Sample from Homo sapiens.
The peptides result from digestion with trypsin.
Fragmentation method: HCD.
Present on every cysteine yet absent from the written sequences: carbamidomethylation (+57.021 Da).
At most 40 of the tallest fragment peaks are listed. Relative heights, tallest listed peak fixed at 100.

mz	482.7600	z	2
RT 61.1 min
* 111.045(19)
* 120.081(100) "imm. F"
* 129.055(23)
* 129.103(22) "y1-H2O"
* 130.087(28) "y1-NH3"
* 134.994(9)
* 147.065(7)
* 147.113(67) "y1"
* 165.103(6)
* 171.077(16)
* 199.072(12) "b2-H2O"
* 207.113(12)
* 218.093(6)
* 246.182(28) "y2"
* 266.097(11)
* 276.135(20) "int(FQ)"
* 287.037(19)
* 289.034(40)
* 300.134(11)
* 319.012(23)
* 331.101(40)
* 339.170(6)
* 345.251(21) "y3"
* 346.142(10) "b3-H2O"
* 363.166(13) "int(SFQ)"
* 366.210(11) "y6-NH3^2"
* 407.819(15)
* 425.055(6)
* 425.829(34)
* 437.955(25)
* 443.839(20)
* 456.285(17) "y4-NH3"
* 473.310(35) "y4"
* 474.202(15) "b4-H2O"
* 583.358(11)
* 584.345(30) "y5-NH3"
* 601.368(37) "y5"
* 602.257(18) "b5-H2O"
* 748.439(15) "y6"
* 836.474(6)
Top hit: ESFQQVVK
Confidence: very high, 99%
Monoisotopic mass: 963.5025 Da
Precursor mass error: +3.0 ppm
Share of listed intensity explained: 58%
Backbone bonds with an ion: 6 of 7
Source protein: Aryl hydrocarbon receptor nuclear translocator 2 (ARNT2, Q9HBZ2)
Residues: 384-391
Protein's organism: Homo sapiens
Order not shown by the fragments: E1-S2